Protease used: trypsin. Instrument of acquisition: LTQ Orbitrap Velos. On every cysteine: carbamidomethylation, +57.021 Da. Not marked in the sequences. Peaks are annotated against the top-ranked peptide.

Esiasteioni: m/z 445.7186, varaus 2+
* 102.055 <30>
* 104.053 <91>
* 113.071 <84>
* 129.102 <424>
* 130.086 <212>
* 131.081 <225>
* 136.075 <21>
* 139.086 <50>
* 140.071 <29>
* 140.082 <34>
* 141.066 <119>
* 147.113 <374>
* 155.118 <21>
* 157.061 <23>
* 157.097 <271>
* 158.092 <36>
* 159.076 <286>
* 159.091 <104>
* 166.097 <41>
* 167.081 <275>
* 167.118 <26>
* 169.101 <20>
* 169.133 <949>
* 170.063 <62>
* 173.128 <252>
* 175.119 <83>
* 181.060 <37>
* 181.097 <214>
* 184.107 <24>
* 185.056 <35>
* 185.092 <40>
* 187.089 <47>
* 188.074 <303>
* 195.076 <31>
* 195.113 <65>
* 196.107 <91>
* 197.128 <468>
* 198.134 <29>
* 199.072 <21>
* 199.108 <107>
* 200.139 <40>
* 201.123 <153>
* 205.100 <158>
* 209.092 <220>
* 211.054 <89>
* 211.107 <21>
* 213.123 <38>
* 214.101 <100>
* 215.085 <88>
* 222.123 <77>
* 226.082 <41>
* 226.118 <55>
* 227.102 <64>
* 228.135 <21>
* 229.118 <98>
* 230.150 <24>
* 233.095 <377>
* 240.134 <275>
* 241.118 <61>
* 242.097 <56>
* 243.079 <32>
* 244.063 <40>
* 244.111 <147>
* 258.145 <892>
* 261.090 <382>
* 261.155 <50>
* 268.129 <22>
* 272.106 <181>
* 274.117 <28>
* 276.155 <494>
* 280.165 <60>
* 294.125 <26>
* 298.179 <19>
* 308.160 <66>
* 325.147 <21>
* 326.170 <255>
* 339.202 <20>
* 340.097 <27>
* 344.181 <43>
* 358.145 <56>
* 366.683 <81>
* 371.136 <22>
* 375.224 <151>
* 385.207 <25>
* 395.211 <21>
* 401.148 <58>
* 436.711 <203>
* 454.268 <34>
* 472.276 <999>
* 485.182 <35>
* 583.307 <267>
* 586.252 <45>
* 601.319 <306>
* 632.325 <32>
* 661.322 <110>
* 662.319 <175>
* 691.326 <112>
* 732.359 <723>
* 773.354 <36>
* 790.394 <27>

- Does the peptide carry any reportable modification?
  Negative.

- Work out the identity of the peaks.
  102.055 is imm. E; 104.053 is imm. M; 129.102 is y1-H2O; 130.086 is y1-NH3; 131.081 is a2; 141.066 is b2-H2O; 147.113 is y1; 159.076 is b2; 169.133 is internal PV-CO; 197.128 is internal PV; 199.108 is internal EP-CO; 201.123 is internal VE-CO; 205.100 is internal TM-CO; 209.092 is internal EP-H2O; 211.107 is internal VE-H2O; 215.085 is internal TM-H2O; 227.102 is internal EP; 229.118 is internal VE; 233.095 is internal TM; 243.079 is internal ME-H2O; 258.145 is y2-H2O; 261.090 is internal ME; 272.106 is b3-H2O; 276.155 is y2; 308.160 is internal EPV-H2O; 326.170 is internal EPV; 358.145 is internal MEP; 366.683 is y6^2; 375.224 is y3; 401.148 is b4-H2O; 436.711 is prec-H2O^2; 454.268 is y4-H2O; 472.276 is y4; 583.307 is y5-H2O; 601.319 is y5; 732.359 is y6

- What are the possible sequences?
  GTMEPVEK (prob. 99%)

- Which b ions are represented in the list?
  b2.

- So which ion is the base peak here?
  m/z 472.276 is y4: the last 4 residues (PVEK), charge 1+.

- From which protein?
  Endoglucanase (MGAL_10B084085, A0A8B6CM62), residues 734 to 741 (other genes whose proteins hold it: 5).

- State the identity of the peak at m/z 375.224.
  m/z: 375.224 | Ion: y3 | Description: the last 3 residues (VEK), charge 1+